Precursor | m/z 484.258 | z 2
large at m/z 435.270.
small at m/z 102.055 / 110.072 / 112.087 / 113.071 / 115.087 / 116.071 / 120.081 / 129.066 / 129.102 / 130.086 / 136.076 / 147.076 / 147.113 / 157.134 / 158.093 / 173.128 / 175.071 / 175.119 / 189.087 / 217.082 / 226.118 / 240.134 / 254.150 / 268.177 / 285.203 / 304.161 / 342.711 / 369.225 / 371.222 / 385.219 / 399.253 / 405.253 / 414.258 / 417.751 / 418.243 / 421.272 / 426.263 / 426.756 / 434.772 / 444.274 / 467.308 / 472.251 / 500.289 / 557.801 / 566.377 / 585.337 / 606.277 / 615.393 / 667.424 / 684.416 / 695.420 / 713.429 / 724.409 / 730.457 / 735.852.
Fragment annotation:
* 175.119 = y1
* 304.161 = y2
* 285.203 = b2
* 158.093 = y1-NH3
* 385.219 = y3-H2O
* 472.251 = y4-H3PO4
* 585.337 = y5-H3PO4
* 371.222 = y6-H3PO4^2
* 268.177 = b2-NH3
* 467.308 = b4-H3PO4
* 566.377 = b5-H3PO4
* 695.420 = b6-H3PO4
* 435.270 = precursor-H3PO4^2
* 102.055 = immonium E
* 112.087 = immonium R-NH3
Sequences that fit:
1. KRLS(ph)VER	99%
Theoretical neutral mass: 966.5012 Da | From protein: DNA topoisomerase 2-alpha (TOP2A, P11388) | Residues: 26-32 | Observed mass: 966.501 Da | Stretches of unproven order: K1-R2, L3-V5

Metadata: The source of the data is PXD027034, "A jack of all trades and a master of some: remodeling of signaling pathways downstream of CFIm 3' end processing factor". Sample organism: Homo sapiens. Experimental condition: material: cultured cells (cell line). Source instrument: Q Exactive HF.